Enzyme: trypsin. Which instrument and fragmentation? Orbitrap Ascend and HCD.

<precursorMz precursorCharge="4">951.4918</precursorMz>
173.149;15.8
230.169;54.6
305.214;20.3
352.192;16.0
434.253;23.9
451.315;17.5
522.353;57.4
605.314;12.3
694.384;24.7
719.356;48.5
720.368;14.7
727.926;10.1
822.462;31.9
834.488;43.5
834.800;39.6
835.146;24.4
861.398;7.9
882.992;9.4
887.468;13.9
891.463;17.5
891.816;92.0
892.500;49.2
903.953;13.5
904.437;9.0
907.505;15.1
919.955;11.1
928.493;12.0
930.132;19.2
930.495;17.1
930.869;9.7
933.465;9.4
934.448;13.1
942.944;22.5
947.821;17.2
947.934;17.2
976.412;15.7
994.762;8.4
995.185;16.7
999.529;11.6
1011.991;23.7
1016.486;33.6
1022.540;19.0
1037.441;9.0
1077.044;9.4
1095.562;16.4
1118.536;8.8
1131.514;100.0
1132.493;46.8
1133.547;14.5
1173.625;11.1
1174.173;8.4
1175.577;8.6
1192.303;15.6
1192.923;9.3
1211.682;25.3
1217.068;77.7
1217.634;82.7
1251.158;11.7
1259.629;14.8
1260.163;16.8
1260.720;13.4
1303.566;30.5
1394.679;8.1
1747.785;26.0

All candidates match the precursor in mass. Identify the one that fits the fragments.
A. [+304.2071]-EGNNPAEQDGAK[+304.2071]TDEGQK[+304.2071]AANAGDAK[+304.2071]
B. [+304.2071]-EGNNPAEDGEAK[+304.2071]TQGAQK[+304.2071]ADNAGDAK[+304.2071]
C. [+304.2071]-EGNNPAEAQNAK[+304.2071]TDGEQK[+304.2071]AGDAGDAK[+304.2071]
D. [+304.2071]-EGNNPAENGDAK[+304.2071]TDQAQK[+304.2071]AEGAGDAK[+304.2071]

[+304.2071]-EGNNPAENGDAK[+304.2071]TDQAQK[+304.2071]AEGAGDAK[+304.2071], listed as D. Matches among the b and y ions: 8 for A, 8 for B, 7 for C and 11 for D.

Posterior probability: 99%
Annotated peaks: 434.253: b(1), 451.315: y(1), 522.353: y(2), 605.314: b(3), 719.356: b(4), 727.926: y(9)^2, 822.462: y(6), 882.992: y(12)-NH3^2, 891.816: y(18)^3, 999.529: y(14)^2, 1016.486: b(7), 1022.540: y(8)